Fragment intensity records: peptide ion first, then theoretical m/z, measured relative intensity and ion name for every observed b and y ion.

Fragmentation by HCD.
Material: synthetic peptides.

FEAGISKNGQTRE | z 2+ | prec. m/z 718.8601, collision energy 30
277.118 36 b_2
348.155 12 b_3
405.177 32 b_4
460.233 8 y_8 2+
516.775 8 y_9 2+
518.261 8 b_5
545.286 28 y_10 2+
580.805 100 y_11 2+
645.333 24 b_12 2+
704.332 72 y_6
832.427 24 y_7
919.459 84 y_8
1032.543 12 y_9
1089.565 12 y_10
1160.602 24 y_11

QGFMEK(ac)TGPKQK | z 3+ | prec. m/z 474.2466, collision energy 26
147.113 41 y_1
186.087 5 b_2
275.171 10 y_2
279.174 9 y_5 2+
329.698 13 y_6 2+
333.156 5 b_3
414.751 50 y_7 2+
479.272 100 y_8 2+
544.792 100 y_9 2+
557.341 19 y_5
618.326 37 y_10 2+
637.814 15 b_11 2+
646.837 21 y_11 2+
658.388 32 y_6
828.494 4 y_7
957.536 3 y_8

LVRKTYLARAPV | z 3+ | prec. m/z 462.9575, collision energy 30
118.086 7 y_1
213.160 2 b_2
215.139 20 y_2
286.176 3 y_3
299.705 13 b_5 2+
313.703 6 y_6 2+
381.237 15 b_6 2+
395.235 3 y_7 2+
437.779 12 b_7 2+
442.277 10 y_4
497.356 21 b_4
513.314 100 y_5
551.348 12 b_9 2+
586.867 20 b_10 2+
587.856 21 y_10 2+
598.404 10 b_5
626.398 59 y_6
637.391 33 y_11 2+
761.467 15 b_6
789.462 21 y_7

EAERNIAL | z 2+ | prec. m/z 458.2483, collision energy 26
132.102 77 y_1
201.087 9 b_2
203.139 72 y_2
300.640 2 b_5 2+
357.182 43 b_6 2+
392.701 12 b_7 2+
486.231 2 b_4
586.367 7 y_5
600.274 38 b_5
713.358 100 b_6
715.410 30 y_6
784.395 82 b_7
786.447 7 y_7

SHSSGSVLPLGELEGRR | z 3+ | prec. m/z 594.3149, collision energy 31
175.119 3 y_1
194.624 1 y_3 2+
225.098 48 b_2
312.130 7 b_3
315.688 2 y_5 2+
388.242 2 y_3
513.788 8 y_9 2+
570.330 3 y_10 2+
619.864 2 y_11 2+
630.368 1 y_5
642.284 2 b_7
663.380 3 y_12 2+
691.891 11 y_13 2+
735.407 35 y_14 2+
755.368 3 b_8
778.923 100 y_15 2+
816.432 1 y_7
1026.569 4 y_9

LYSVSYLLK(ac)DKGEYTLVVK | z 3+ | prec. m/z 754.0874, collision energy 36
147.113 84 y_1
246.181 77 y_2
277.155 100 b_2
345.250 25 y_3
364.187 93 b_3
458.334 11 y_4
550.287 13 b_5
661.372 18 y_11 2+
717.914 17 y_12 2+
774.456 14 y_13 2+
899.503 36 y_15 2+
908.509 73 y_8
992.554 15 y_17 2+
1036.604 29 y_9
1151.631 52 y_10
1321.736 35 y_11
1434.820 15 y_12

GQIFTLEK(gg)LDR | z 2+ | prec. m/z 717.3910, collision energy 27
175.119 10 y_1
186.087 93 b_2
290.146 11 y_2
299.171 46 b_3
403.230 11 y_3
444.251 2 y_6 2+
446.240 7 b_4
494.775 5 y_7 2+
547.287 7 b_5
568.309 18 y_8 2+
624.851 21 y_9 2+
645.368 20 y_4
660.372 12 b_6
688.880 4 y_10 2+
774.410 40 y_5
789.414 3 b_7
887.495 39 y_6
988.542 79 y_7
1031.552 3 b_8
1135.611 100 y_8
1144.636 2 b_9
1248.695 27 y_9
1259.663 2 b_10

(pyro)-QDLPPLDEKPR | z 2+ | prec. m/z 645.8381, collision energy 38
175.119 7 y_1
227.066 1 b_2
272.172 16 y_2
322.672 1 y_5 2+
340.150 2 b_3
379.214 3 y_6 2+
400.267 15 y_3
427.740 47 y_7 2+
437.203 6 b_4
476.267 78 y_8 2+
529.309 31 y_4
644.336 29 y_5
757.420 20 y_6
854.473 100 y_7
951.526 23 y_8

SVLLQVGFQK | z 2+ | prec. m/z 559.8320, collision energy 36
147.113 10 y_1
187.108 100 b_2
275.171 19 y_2
300.192 47 b_3
410.240 2 y_7 2+
413.276 5 b_4
422.240 18 y_3
479.261 66 y_4
578.330 63 y_5
697.424 7 b_7
706.388 39 y_6
819.472 52 y_7
932.556 43 y_8

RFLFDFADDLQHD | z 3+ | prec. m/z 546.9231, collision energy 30
134.045 6 y_1
271.104 31 y_2
399.162 10 y_3
417.261 20 b_3
512.246 13 y_4
564.329 12 b_4
627.273 19 y_5
679.356 100 b_5
742.300 52 y_6
813.337 25 y_7
826.425 42 b_6
897.462 4 b_7
960.406 3 y_8
1127.516 4 b_9